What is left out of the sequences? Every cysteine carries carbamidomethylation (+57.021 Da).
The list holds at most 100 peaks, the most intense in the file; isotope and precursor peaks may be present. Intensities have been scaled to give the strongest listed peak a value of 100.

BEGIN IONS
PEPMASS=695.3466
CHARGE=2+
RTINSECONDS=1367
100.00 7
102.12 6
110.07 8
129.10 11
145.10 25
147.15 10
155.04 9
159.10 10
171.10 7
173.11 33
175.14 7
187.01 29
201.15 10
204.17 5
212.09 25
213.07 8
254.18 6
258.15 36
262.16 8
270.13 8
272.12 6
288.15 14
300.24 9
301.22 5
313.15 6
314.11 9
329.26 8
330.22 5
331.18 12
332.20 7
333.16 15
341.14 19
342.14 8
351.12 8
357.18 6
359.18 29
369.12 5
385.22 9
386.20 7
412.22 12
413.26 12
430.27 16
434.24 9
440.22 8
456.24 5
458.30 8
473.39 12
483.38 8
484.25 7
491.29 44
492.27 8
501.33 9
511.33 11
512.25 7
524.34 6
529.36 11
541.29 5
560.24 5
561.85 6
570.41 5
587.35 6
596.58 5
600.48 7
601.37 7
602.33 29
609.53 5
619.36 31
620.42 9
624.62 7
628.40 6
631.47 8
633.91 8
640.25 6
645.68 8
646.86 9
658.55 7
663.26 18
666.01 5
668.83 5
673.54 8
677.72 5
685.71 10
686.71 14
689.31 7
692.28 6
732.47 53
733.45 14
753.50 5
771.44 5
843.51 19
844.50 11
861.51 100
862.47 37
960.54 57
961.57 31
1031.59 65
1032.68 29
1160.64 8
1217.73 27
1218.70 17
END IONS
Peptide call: ATGEAVEIQGTADK
Reliability: 0.99
Cleavages seen: 12 of 13
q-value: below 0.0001
From protein: non-specific serine/threonine protein kinase (TGME49_289050, S8EWT9)
Location: 1216-1229
Organism: Toxoplasma gondii
Measured neutral mass: 1388.679 Da
Assignments: 861.51 y_8; 1031.59 y_10; 960.54 y_9; 732.47 y_7; 491.29 y_5; 862.47 y_8 isotope; 173.11 b_2; 619.36 y_6; 961.57 y_9 isotope; 359.18 b_4; 1032.68 y_10 isotope; 602.33 y_6-NH3; 1217.73 y_12; 212.09 b_3-H2O; 145.10 a_2; 843.51 y_8-H2O; 341.14 b_4-H2O; 1218.70 y_12 isotope; 430.27 b_5; 333.16 y_3; 733.45 y_7 isotope; 686.71 precursor-H2O 2+; 331.18 a_4; 412.22 b_5-H2O; 129.10 y_1-H2O; 511.33 b_6-H2O; 529.36 b_6; 147.15 y_1; 620.42 y_6 isotope; 155.04 b_2-H2O; 501.33 a_6; 434.24 y_4; 492.27 y_5 isotope; 262.16 y_2; 1160.64 y_11; 640.25 b_7-H2O; 609.53 y_12 2+; 753.50 b_8-H2O; 771.44 b_8

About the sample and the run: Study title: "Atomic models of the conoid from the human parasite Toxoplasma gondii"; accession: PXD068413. Taxon: Toxoplasma gondii. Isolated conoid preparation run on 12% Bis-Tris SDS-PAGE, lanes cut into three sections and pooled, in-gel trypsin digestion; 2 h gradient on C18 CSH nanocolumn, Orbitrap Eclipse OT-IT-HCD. Digestion protease: trypsin. Mass spectrometer used: Orbitrap Eclipse. The fragment scans are low resolution (about ±0.5 m/z).